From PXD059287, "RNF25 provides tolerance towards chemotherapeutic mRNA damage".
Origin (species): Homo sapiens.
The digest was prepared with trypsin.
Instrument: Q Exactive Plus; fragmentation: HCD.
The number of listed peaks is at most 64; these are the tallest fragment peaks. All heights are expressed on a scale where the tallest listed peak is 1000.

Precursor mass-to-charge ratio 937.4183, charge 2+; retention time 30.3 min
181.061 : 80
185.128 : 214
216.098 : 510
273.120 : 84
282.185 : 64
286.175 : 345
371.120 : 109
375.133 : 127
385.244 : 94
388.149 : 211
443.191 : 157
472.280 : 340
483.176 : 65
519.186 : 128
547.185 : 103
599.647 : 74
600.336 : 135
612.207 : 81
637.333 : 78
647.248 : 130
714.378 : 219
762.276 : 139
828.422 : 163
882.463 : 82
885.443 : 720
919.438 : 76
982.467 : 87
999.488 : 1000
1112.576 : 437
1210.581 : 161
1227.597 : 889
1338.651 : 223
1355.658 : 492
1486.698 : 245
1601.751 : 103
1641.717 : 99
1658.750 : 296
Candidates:
  SQGDMQDLNGNNQSVTR[+10.0083] | 99%
Modifications: a heavy SILAC label on R17 | Formula: C65[13C]6H118N22[15N]4O31S | Calculated monoisotopic mass: 1872.8260 Da | Precursor error: -2.1 ppm | Intensity explained: 86% | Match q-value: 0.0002 | Protein's organism: Homo sapiens | Precursor neutral mass: 1872.822 Da
Annotated peaks: 185.128 (y1) | 216.098 (b2) | 273.120 (b3) | 286.175 (y2) | 371.120 (b4-NH3) | 375.133 (internal DMQ) | 385.244 (y3) | 388.149 (b4) | 472.280 (y4) | 519.186 (b5) | 600.336 (y5) | 647.248 (b6) | 714.378 (y6) | 762.276 (b7) | 828.422 (y7) | 885.443 (y8) | 982.467 (y9-NH3) | 999.488 (y9) | 1112.576 (y10) | 1210.581 (y11-NH3) | 1227.597 (y11) | 1355.658 (y12) | 1486.698 (y13) | 1641.717 (y15-NH3) | 1658.750 (y15)